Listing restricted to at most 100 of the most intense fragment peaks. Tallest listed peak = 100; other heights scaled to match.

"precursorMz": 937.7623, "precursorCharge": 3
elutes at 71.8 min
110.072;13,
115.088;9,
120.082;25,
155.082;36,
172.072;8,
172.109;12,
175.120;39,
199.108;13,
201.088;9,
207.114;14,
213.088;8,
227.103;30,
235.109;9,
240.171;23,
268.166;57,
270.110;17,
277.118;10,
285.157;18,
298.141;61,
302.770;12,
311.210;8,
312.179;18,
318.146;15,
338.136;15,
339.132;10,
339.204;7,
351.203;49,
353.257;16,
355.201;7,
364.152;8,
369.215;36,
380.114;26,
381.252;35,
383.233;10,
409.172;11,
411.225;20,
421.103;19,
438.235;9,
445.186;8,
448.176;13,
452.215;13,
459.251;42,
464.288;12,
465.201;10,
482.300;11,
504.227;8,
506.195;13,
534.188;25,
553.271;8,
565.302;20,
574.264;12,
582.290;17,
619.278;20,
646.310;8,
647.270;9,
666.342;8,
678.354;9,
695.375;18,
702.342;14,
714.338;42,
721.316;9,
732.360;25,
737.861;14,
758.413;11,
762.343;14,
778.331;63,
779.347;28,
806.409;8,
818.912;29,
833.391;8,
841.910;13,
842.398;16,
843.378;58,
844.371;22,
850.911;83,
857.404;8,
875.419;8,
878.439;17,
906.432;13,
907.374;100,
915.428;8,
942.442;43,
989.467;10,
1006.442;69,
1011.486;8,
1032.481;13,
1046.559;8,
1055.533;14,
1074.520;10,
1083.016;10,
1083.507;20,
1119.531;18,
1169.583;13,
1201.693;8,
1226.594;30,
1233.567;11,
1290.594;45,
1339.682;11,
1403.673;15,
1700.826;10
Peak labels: 175.12 y1, 312.18 y2, 459.25 y3, 721.32 y5, 778.33 y6, 907.37 y7, 1006.44 y8, 1119.53 y9, 1233.57 y10, 1290.59 y11, 1403.67 y12, 702.34 y12²⁺, 737.86 y13²⁺, 1700.83 y15, 850.91 y15²⁺, 915.43 y16²⁺, 1032.48 y18²⁺, 1083.02 y19²⁺, 380.11 b3, 534.19 b5, 647.27 b6, 714.34 y6-CH4SO, 843.38 y7-CH4SO, 445.19 y7-H2O²⁺, 942.44 y8-CH4SO, 1055.53 y9-CH4SO, 1226.59 y11-CH4SO, 1339.68 y12-CH4SO, 818.91 y15-CH4SO²⁺, 841.91 y15-H2O²⁺, 842.40 y15-NH3²⁺, 906.43 y16-H2O²⁺, 506.20 a5, 619.28 a6, 268.17 internal PGL, 270.11 internal DPG, 285.16 internal LGN, 298.14 internal PEA, 364.15 internal SFE, 369.22 internal PGLT, 411.23 internal PEAL, 421.10 internal C(+47.98)DPG, 465.20 internal TSFE, 582.29 internal PEALGN, 110.07 imm(H), 120.08 imm(F)
Rank 1: IC(+47.98)DPGLTSFEPEALGNLVEGM(+15.99)DFHR (prob. 0.85)
Modified residues: trioxidation on C2 and oxidation on M21
Formula: C120H183N31O43S2
Precursor error: +4.4 ppm
Share of listed intensity explained: 62%
Bonds covered: 18 of 24
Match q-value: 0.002
Observed mass: 2810.265 Da
Order not shown by the fragments: I1-D3, P4-G5, S8-F9, P11-E12, M21-D22

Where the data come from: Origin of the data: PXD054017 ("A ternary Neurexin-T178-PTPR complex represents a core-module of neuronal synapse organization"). The study covers Mus musculus and Rattus norvegicus. Proteolysis: trypsin. Note that fragmentation was by HCD.